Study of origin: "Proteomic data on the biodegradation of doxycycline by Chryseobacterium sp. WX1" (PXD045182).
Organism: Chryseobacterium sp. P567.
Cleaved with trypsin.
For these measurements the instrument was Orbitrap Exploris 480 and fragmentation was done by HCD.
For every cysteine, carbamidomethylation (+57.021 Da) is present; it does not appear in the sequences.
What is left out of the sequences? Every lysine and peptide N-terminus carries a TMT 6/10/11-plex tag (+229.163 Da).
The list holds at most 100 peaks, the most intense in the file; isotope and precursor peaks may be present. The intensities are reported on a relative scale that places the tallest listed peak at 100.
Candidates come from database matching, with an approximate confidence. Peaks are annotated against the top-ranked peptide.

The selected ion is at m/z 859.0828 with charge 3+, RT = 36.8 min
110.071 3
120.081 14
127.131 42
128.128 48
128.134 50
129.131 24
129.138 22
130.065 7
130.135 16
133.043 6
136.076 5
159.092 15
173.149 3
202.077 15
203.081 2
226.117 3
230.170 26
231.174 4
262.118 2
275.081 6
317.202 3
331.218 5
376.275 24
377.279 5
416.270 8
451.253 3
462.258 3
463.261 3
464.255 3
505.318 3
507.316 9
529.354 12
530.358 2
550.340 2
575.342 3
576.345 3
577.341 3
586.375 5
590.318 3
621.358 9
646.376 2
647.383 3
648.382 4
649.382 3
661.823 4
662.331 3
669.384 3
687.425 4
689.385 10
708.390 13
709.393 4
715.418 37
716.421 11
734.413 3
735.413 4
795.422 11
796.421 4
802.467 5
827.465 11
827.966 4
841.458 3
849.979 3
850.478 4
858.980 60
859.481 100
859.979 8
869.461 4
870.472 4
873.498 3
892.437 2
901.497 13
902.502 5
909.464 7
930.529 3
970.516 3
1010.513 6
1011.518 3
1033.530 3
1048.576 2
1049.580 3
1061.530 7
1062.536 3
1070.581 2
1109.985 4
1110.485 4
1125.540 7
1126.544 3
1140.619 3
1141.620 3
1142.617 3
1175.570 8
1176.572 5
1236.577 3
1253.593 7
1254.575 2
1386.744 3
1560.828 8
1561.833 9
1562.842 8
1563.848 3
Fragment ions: 376.275 -> y1 +K, 507.316 -> y2 +M, 621.358 -> y3 +N, 708.390 -> y4 +S, 795.422 -> y5 +S, 909.464 -> y6 +N, 1010.513 -> y7 +T, 1125.540 -> y8 +D, 1253.593 -> y10 +GA, 317.202 -> b1 +S, 416.270 -> b2 +V, 529.354 -> b3 +I, 586.375 -> b4 +G, 715.418 -> b5 +E, 901.497 -> b6 +W, 1061.530 -> b7 +C, 1175.570 -> b8 +N, 892.437 -> y6-17, 1236.577 -> y10-17, 687.425 -> a5, 873.498 -> a6, 1033.530 -> a7, 262.118 -> internal NF, 275.081 -> internal CN, 120.081 -> imm(F), 133.043 -> imm(C(cam)), 159.092 -> imm(W), 230.170 -> cleaved tag, 127.131 -> tag reporter, 128.128 -> tag reporter, 128.134 -> tag reporter, 129.131 -> tag reporter, 129.138 -> tag reporter, 130.135 -> tag reporter, 231.174 -> cleaved tag isotope, 377.279 -> y1 isotope, 530.358 -> b3 isotope, 709.393 -> y4 isotope, 716.421 -> b5 isotope, 796.421 -> y5 isotope, 902.502 -> b6 isotope, 1011.518 -> y7 isotope, 1062.536 -> b7 isotope, 1126.544 -> y8 isotope, 1176.572 -> b8 isotope
Hits:
* SVIGEWCNFGADTNSSNMK	near certain, 99%
Modified residues: only the fixed ones; Mass error: +0.7 ppm; Intensity explained: 58%; Cleavages seen: 17 of 18; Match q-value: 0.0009; Protein: Glucose-1-phosphate thymidylyltransferase (EU348_01515, A0A411DTS6); Position in protein: 257-275; Neutral mass: 2574.227 Da; Termini: one end was not made by the enzyme